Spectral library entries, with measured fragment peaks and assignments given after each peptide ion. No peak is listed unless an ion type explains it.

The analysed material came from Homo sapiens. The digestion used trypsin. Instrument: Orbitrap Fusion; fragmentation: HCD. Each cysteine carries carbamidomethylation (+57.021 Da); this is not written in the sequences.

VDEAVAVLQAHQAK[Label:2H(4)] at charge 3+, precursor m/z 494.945
(133.127, 39)[y1-H2O] (151.137, 16)[y1] (187.107, 49)[a2] (215.102, 70)[b2]
(242.150, 42)[internal AVA] (316.114, 78)[internal DEA] (415.181, 44)[b4] (485.296, 31)[y9++]
(487.292, 37)[y4] (489.263, 20)[prec-NH3+++] (558.329, 63)[y5] (626.349, 24)[y12-NH3++]
(669.360, 25)[y6-NH3] (686.388, 54)[y6] (799.472, 100)[y7] (898.550, 84)[y8]
Match probability: 99%